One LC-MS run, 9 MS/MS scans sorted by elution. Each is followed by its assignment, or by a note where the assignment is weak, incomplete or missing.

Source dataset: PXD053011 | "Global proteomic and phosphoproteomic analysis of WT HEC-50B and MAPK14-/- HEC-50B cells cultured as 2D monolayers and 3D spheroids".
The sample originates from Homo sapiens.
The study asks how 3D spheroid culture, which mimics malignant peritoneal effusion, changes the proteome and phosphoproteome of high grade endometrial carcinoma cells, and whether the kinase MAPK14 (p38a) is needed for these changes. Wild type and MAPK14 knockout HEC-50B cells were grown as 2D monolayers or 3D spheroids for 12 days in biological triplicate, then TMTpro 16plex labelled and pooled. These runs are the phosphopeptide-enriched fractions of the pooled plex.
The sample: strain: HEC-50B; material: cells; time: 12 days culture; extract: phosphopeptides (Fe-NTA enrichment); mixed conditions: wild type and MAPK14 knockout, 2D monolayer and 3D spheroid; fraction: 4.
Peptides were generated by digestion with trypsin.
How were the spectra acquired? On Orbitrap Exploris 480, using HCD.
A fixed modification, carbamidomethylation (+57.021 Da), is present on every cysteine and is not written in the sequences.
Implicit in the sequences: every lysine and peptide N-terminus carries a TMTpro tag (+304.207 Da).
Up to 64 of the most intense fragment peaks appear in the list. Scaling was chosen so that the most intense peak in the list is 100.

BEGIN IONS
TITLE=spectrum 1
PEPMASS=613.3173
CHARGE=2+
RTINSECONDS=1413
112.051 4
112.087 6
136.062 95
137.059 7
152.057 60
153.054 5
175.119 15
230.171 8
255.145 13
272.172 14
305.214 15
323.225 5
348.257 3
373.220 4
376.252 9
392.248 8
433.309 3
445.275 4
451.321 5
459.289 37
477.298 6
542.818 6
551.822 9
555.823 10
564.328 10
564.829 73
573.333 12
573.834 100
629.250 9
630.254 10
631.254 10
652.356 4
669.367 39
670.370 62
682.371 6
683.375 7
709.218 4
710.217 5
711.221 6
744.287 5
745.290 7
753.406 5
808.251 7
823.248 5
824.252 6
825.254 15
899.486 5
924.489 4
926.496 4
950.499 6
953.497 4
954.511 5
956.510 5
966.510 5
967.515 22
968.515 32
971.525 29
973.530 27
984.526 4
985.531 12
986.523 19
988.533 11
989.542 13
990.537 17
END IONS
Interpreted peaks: 669.367 is y6+, 459.289 is b2-H3PO4+, 305.214 is whole tag, 175.119 is y1+, 272.172 is y2+, 255.145 is y2-NH3+, 564.328 is precursor-H3PO4++, 376.252 is b1+, 112.087 is R-NH3 immonium, 373.220 is y3+, 348.257 is a1+
Top hit: AT(+79.97)PAQTPR, 90%
Protein match: DNA replication licensing factor MCM4 (MCM4, P33991) | Order taken from the database: P3-Q5

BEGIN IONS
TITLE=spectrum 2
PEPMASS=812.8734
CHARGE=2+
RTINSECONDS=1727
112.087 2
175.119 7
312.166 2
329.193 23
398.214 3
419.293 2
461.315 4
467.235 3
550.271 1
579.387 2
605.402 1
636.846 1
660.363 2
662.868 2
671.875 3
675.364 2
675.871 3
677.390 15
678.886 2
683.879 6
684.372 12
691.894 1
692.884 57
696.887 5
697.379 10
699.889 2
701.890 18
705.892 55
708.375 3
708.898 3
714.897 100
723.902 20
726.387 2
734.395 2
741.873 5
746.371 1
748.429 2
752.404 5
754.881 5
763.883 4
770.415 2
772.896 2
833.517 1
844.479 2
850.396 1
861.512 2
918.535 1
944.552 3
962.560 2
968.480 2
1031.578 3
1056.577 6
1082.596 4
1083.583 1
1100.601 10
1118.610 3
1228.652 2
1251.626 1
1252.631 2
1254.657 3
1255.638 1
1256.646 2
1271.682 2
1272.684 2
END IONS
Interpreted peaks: 329.193 is y3+, 677.390 is b3+, 175.119 is y1+, 763.883 is precursor-H3PO4++, 461.315 is b1+, 944.552 is b6-H2O+, 1031.578 is b7-H3PO4+, 398.214 is y4-H3PO4+, 861.512 is b5+, 962.560 is b6+, 748.429 is b4+, 660.363 is b3-NH3+, 112.087 is R-NH3 immonium, 844.479 is b5-NH3+, 312.166 is y3-NH3+, 833.517 is a5+
Top hit: RTDALTS(+79.97)S(+79.97)PGR, 95%
Protein match: DNA replication licensing factor MCM2 (MCM2, P49736) | Order taken from the database: T2-D3, P9-G10

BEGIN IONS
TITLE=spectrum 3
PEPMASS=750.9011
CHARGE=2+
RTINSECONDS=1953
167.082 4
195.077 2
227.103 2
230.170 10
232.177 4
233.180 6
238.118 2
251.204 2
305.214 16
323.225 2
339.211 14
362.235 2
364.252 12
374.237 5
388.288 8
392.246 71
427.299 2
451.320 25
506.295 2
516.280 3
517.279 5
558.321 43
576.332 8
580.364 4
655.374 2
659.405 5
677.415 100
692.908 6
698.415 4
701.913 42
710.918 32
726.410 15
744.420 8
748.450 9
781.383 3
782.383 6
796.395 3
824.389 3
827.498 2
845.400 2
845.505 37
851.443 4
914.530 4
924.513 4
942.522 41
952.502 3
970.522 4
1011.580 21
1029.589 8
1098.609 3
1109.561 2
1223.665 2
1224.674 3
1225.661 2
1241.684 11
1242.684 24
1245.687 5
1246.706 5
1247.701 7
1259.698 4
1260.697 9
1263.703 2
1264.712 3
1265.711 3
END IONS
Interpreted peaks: 677.415 is y3+, 392.246 is b1+, 558.321 is b3-H3PO4+, 701.913 is precursor-H3PO4++, 845.505 is y5+, 451.320 is y1+, 1011.580 is y7-H3PO4+, 305.214 is whole tag, 726.410 is b5-H3PO4+, 364.252 is a1+, 748.450 is y4+, 659.405 is y3-H2O+, 580.364 is y2+, 914.530 is y6-H3PO4+, 824.389 is b5+, 952.502 is b7-H3PO4+, 796.395 is a5+, 506.295 is y7-H3PO4++, 655.374 is b4-H3PO4+, 227.103 is int(PE), 1109.561 is y7+, 827.498 is y5-H2O+
Top hit: SPS(+79.97)PAPEK, 99%
Protein match: Serine/arginine repetitive matrix protein 1 (SRRM1, Q8IYB3) | Order taken from the database: P2-S3

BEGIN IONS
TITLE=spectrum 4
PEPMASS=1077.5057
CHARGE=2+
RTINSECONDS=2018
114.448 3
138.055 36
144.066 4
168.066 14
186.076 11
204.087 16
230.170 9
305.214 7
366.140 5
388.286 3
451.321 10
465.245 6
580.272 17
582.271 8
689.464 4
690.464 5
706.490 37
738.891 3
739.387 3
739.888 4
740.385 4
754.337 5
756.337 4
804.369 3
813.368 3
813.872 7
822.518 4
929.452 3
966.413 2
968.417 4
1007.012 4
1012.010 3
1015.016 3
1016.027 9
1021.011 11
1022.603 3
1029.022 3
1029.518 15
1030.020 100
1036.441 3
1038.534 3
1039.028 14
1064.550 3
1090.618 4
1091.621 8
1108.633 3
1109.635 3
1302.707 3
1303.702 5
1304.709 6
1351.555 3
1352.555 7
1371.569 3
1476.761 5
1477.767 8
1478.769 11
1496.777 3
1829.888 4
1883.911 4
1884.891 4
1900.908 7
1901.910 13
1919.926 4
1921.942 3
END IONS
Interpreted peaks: 706.490 is y3+, 580.272 is b2+, 1478.769 is y11-H3PO4+ 13C2, 451.321 is y1+, 1477.767 is y11-H3PO4+ 13C, 305.214 is whole tag, 1304.709 is y9-H3PO4+ 13C2, 465.245 is b1+, 754.337 is b4+, 1476.761 is y11-H3PO4+, 1303.702 is y9-H3PO4+ 13C, 1090.618 is y7-H3PO4+, 740.385 is y11-H3PO4++ 13C3, 689.464 is y3-NH3+, 739.888 is y11-H3PO4++ 13C2, 1302.707 is y9-H3PO4+, 739.387 is y11-H3PO4++ 13C, 738.891 is y11-H3PO4++, 966.413 is b6+
Top hit: CDSSPDS(+79.97)AEDVRK, 98%
Order taken from the database: P5-D6, S7-D10, V11-R12

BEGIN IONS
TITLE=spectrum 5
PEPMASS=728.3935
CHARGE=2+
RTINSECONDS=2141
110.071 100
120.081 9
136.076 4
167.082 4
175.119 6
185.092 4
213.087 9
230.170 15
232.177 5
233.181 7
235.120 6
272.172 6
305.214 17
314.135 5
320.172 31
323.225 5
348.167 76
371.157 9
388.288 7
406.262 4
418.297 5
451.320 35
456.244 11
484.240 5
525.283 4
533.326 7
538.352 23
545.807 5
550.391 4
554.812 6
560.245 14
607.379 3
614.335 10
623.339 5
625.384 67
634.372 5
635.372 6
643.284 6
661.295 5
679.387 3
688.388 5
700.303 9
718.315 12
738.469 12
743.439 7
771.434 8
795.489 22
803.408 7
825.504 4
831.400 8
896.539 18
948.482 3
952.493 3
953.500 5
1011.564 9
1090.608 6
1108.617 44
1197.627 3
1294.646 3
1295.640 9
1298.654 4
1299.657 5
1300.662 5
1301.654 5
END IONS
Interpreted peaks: 625.384 is y3+, 451.320 is y1+, 538.352 is y2+, 305.214 is whole tag, 738.469 is y4+, 718.315 is b3+, 700.303 is b3-H2O+, 831.400 is b4+, 803.408 is a4+, 406.262 is b1+, 607.379 is y3-H2O+
Top hit: TMT(+79.97)ISSK, 55%; else T(+79.97)MTISSK, 40%
Protein match: Semaphorin-3F (SEMA3F, Q13275)

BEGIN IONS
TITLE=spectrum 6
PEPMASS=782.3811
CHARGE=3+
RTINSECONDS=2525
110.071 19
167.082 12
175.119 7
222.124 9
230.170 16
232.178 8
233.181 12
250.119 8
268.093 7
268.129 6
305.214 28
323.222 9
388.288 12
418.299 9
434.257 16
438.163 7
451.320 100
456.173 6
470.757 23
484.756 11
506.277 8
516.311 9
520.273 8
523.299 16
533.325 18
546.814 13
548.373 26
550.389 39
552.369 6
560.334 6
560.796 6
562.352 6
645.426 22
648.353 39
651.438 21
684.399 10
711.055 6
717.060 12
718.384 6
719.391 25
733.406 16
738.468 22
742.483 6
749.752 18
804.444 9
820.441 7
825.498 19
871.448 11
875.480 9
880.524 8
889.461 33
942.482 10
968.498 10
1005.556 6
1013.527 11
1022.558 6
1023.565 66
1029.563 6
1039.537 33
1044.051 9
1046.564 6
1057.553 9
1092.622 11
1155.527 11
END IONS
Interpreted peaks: 451.320 is y1+, 648.353 is b3+, 550.389 is y2+, 889.461 is b6-H3PO4+, 305.214 is whole tag, 719.391 is b4+, 738.468 is y4+, 651.438 is y3+, 825.498 is y5+, 533.325 is b2+, 434.257 is b1+, 546.814 is y8-H3PO4++, 1092.622 is y8-H3PO4+, 1155.527 is b8+, 1057.553 is b8-H3PO4+, 820.441 is b5+
Top hit: EVDATS(+79.97)PAPS(+79.97)TSSTVK, 75%; else EVDATS(+79.97)PAPST(+79.97)SSTVK, 20%
Protein match: Gamma-interferon-inducible protein 16 (IFI16, Q16666)

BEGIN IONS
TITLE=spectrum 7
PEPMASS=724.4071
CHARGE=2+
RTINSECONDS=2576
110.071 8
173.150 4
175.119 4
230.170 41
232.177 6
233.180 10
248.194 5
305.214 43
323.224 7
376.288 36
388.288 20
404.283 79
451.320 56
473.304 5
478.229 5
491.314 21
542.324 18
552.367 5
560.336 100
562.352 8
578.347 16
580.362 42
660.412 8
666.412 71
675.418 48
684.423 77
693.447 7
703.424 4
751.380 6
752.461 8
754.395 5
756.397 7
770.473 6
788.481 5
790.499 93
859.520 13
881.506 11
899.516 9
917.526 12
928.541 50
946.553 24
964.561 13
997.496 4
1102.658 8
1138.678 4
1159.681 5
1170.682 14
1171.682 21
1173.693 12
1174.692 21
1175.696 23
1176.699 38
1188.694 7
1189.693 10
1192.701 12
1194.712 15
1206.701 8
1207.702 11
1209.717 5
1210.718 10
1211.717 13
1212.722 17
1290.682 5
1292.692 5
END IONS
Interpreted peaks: 560.336 is b3-H3PO4+, 790.499 is y4+, 404.283 is b1+, 451.320 is y1+, 675.418 is precursor-H3PO4++, 305.214 is whole tag, 580.362 is y2+, 376.288 is a1+, 946.553 is y6-H3PO4+, 491.314 is b2+, 859.520 is y5-H3PO4+, 899.516 is b6-H3PO4+, 562.352 is y2-H2O+, 693.447 is y3+, 770.473 is b5-H3PO4+, 473.304 is b2-H2O+, 997.496 is b6+
Top hit: VSS(+79.97)PIEK, 99%
Protein match: Serine/threonine-protein phosphatase 2A regulatory subunit B'' subunit alpha (PPP2R3A, Q06190) | Order taken from the database: none

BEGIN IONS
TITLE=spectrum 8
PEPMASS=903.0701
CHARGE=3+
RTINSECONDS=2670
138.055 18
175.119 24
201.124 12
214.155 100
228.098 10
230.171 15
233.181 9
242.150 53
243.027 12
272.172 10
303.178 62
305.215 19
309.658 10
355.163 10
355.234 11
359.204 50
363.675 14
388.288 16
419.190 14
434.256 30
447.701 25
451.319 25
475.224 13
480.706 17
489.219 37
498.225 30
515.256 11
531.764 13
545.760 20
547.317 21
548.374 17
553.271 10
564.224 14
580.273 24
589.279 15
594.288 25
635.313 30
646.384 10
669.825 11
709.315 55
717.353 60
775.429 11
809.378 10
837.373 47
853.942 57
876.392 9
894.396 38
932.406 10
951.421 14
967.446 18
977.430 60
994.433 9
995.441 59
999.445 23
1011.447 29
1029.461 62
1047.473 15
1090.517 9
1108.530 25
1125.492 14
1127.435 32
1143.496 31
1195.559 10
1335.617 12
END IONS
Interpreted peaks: 1029.461 is y10-H3PO4+, 977.430 is b6-H2O+, 995.441 is b6+, 709.315 is b3+, 359.204 is y3+, 837.373 is b4+, 894.396 is b5+, 1127.435 is y10+, 1143.496 is y11-H3PO4+, 434.256 is b1+, 594.288 is b2+, 1108.530 is b7+, 175.119 is y1+, 305.215 is whole tag, 967.446 is a6+, 564.224 is y10++, 1335.617 is b10-H2O+, 515.256 is y5-H3PO4+, 932.406 is y9-H3PO4+, 1195.559 is b8+, 809.378 is a4+, 1090.517 is b7-H2O+, 876.392 is b5-H2O+
Top hit: ECDQGTLSASLNPSNSESS(+79.97)PSR, 75%; else ECDQGTLSASLNPSNSES(+79.97)SPSR, 20%
Protein match: Dynamin-binding protein (DNMBP, Q6XZF7)

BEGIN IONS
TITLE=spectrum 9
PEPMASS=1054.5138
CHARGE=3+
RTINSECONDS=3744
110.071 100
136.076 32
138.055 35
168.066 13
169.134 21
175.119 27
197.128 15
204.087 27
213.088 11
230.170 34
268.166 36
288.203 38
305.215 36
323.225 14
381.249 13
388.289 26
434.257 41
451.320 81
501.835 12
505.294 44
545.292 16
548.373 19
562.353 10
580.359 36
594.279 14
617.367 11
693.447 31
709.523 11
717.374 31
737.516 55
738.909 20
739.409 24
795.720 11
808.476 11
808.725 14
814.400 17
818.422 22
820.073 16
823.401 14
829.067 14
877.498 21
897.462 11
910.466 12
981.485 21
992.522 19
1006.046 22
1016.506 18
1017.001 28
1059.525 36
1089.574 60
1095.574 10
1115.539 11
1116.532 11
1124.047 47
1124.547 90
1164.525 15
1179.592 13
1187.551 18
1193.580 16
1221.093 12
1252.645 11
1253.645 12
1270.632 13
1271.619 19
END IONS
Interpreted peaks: 737.516 is b1+, 288.203 is y2+, 305.215 is whole tag, 1059.525 is y9+, 175.119 is y1+, 739.409 is b9++ 13C, 738.909 is b9++, 1270.632 is y12-H3PO4+, 501.835 is b4++, 897.462 is b12++, 709.523 is a1+, 617.367 is b6++
Top hit: KPPAACAGDMADAAS(+79.97)PCSVVNDLR, 90%
Protein match: Thimet oligopeptidase (THOP1, P52888) | Order taken from the database: P2-A4, A5-C6, A7-D9, M10-D12, A13-S15, P16-D22